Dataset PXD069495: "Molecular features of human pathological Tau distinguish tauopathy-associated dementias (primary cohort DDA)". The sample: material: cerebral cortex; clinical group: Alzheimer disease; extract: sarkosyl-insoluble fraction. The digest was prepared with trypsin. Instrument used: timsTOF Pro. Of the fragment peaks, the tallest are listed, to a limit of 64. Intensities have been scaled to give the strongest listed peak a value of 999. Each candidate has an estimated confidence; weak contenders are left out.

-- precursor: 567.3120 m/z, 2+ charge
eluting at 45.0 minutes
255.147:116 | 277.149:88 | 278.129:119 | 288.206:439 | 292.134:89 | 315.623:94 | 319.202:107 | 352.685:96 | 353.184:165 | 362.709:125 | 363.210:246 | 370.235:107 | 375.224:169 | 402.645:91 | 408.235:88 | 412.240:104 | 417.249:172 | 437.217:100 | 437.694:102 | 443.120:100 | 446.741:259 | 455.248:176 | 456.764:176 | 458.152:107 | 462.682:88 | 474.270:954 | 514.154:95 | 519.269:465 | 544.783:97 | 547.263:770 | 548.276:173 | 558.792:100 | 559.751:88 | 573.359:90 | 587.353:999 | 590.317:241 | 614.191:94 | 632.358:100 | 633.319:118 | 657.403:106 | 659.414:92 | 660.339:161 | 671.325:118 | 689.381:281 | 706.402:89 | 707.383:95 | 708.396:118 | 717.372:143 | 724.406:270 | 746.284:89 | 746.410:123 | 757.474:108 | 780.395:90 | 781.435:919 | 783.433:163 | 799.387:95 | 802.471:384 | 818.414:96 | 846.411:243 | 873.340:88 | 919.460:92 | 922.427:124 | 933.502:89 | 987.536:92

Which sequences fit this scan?
(pyro)-QLQGHLGEIR (confidence 99%)

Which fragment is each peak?
288.206 [y2] | 353.184 [b3] | 362.709 [y6^2+] | 417.249 [y3] | 437.217 [internal HLGE] | 446.741 [y8-NH3^2+] | 455.248 [y8^2+] | 474.270 [y4] | 519.269 [a5] | 547.263 [b5] | 558.792 [precursor-NH3^2+] | 587.353 [y5] | 632.358 [a6] | 660.339 [b6] | 706.402 [y6-H2O] | 707.383 [y6-NH3] | 717.372 [b7] | 724.406 [y6] | 781.435 [y7] | 818.414 [a8] | 846.411 [b8]